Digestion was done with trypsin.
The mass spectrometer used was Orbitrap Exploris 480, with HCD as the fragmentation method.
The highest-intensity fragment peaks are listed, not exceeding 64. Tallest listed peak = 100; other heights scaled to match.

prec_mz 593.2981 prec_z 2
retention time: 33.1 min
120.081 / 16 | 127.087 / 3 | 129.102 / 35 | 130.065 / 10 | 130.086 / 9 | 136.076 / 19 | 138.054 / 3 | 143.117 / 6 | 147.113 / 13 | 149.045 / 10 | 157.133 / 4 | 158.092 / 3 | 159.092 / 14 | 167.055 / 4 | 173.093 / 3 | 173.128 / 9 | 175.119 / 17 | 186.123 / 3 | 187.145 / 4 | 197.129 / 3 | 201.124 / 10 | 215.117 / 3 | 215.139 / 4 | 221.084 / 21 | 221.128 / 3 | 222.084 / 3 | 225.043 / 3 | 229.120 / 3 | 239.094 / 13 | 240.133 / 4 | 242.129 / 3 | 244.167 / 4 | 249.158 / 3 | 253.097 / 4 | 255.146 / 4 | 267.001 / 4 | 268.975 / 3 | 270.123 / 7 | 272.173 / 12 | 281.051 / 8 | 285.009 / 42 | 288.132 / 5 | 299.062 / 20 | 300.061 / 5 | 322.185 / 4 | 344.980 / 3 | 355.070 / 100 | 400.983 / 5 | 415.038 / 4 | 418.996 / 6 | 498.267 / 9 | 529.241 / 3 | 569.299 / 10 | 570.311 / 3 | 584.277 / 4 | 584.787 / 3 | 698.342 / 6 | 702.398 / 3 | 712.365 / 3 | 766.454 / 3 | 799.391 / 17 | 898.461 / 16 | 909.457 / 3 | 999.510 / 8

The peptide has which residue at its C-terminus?
Residue: arginine (R).

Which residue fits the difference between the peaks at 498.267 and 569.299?
A residue mass of 71.037, that of alanine (A), matches the observed gap of 71.032.

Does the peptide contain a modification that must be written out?
No.

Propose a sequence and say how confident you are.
{"WTVTEAPEPR": 0.99}

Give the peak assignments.
- 799.39: y(7)
- 175.12: y(1)
- 898.46: y(8)
- 159.09: immonium W
- 272.17: y(2)
- 569.30: y(5)
- 498.27: y(4)
- 999.51: y(9)
- 270.12: b(2)-H2O
- 698.34: y(6)
- 288.13: b(2)
- 255.15: y(2)-NH3
- 584.79: p-NH3++
- 158.09: y(1)-NH3

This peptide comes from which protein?
Hyperosmolality-gated Ca2+ permeable channel 3.1 (OSCA3.1, Q9C8G5), residues 336 to 345 (other genes whose proteins hold it: 2).

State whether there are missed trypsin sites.
There are none.